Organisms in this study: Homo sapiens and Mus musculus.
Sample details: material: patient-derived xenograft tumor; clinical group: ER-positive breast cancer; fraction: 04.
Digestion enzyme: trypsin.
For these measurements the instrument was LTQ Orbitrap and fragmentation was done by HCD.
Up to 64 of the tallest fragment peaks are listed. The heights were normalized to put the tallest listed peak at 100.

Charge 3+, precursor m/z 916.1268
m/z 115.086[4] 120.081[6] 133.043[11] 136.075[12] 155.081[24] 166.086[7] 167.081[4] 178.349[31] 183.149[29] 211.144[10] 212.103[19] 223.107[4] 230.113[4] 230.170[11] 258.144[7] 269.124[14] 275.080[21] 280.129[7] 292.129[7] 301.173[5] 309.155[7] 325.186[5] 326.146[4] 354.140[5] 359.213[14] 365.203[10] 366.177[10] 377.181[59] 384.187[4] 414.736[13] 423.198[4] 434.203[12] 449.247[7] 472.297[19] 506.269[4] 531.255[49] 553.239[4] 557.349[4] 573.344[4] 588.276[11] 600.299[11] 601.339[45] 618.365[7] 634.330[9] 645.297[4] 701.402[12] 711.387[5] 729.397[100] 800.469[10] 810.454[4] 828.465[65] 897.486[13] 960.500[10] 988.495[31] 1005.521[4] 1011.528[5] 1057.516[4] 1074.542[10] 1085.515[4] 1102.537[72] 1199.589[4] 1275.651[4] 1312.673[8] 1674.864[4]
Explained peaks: y1 +F (166.086), y2 +G (223.107), y3 +G (280.129), y4 +P (377.181), y5 +G (434.203), y6 +P (531.255), y7 +G (588.276), y8 +G (645.297), b1 +[TMT6plex]-E (359.213), b2 +L (472.297), b3 +E (601.339), b4 +Q (729.397), b5 +V (828.465), b6 +C[Carbamidomethyl] (988.495), b7 +N (1102.537), b8 +P (1199.589), b9 +I (1312.673), b4-H2O (711.387), b5-H2O (810.454), b7-NH3 (1085.515), a3 (573.344), a4 (701.402), a5 (800.469), a6 (960.500), a7 (1074.542), int(GP) (155.081), int(PI-CO) (183.149), int(PI) (211.144), int(NP) (212.103), int(ISG) (258.144), int(GGPG) (269.124), int(C[Carbamidomethyl]N) (275.080), int(YQ) (292.129), int(GPGP) (309.155), int(NPI) (325.186), int(PGPGG) (366.177), imm(F) (120.081), imm(C(cam)) (133.043), imm(Y) (136.075), cleaved tag (230.170)
Plausible peptides:
1) [TMT6plex]-ELEQVC[Carbamidomethyl]NPIISGLYQGAGGPGPGGF (very strong, 99%)
Formula: C119[13C]4H189N30[15N]O38S | Bond coverage: 17 of 24 | Protein: Heat shock 70 kDa protein 1A (HSPA1A, P0DMV8) | Location: 598-622 | Taxon: Homo sapiens | Stretches of unproven order: I10-A17